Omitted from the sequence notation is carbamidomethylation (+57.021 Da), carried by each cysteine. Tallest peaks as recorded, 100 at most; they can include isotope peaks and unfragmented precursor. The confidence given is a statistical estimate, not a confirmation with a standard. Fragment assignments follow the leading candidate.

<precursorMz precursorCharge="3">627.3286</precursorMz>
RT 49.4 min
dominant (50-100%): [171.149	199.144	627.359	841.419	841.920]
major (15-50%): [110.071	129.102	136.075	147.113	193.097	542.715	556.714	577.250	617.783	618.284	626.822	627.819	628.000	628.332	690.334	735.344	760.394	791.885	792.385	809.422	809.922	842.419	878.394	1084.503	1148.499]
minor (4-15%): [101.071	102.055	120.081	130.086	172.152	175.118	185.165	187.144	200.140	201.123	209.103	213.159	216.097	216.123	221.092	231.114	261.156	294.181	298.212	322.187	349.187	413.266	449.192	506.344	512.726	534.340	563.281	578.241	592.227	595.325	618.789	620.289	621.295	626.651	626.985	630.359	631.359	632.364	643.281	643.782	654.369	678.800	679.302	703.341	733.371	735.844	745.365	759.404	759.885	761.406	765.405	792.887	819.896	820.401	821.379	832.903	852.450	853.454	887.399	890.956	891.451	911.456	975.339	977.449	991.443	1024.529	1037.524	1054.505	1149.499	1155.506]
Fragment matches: 101.071 -> imm. Q; 102.055 -> imm. E; 110.071 -> imm. H; 129.102 -> y1-H2O; 130.086 -> y1-NH3; 147.113 -> y1; 171.149 -> a2; 172.152 -> a2 isotope; 199.144 -> b2; 261.156 -> y2; 298.212 -> b3; 322.187 -> internal LAH; 643.281 -> y11++; 643.782 -> y11++ isotope; 678.800 -> y12++; 679.302 -> y12++ isotope; 703.341 -> y13-CH4SO++; 735.344 -> y13++; 735.844 -> y13++ isotope; 759.885 -> y14-CH4SO++; 791.885 -> y14++; 792.385 -> y14++ isotope; 792.887 -> y14++ 2nd isotope; 809.422 -> y15-CH4SO++; 809.922 -> y15-CH4SO++ isotope; 832.903 -> y15-NH3++; 841.419 -> y15++; 841.920 -> y15++ isotope; 842.419 -> y15++ 2nd isotope; 890.956 -> y16++; 891.451 -> y16++ isotope; 1084.503 -> y10-CH4SO; 1148.499 -> y10; 1149.499 -> y10 isotope
Sequences that fit:
- VVVLLAHPNM[Oxidation]ENSQANK	very high
PTMs: oxidation on M10
Molecular formula: C80H134N24O26S
Monoisotopic mass: 1878.9622 Da
Mass error: +1.0 ppm
Intensity explained: 46%
Backbone bonds with an ion: 9 of 16
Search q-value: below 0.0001
Observed mass: 1878.964 Da
Residues whose order the peaks leave open: P8-A15
Probably co-isolated: VGGYGMIQGGCR (2+), giving 175.118 -> y1; 449.192 -> y4; 577.250 -> y5; 690.334 -> y6; 821.379 -> y7; 878.394 -> y8; 1155.506 -> y11

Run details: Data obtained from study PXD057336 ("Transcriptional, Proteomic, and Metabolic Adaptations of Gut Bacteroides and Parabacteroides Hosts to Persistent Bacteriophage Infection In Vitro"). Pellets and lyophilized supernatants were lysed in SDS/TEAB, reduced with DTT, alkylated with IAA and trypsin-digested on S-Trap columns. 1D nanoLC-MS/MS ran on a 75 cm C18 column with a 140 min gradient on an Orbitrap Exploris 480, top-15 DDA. Digestion enzyme: trypsin. The peptide ions were fragmented by HCD; the mass spectrometer was Orbitrap Exploris 480.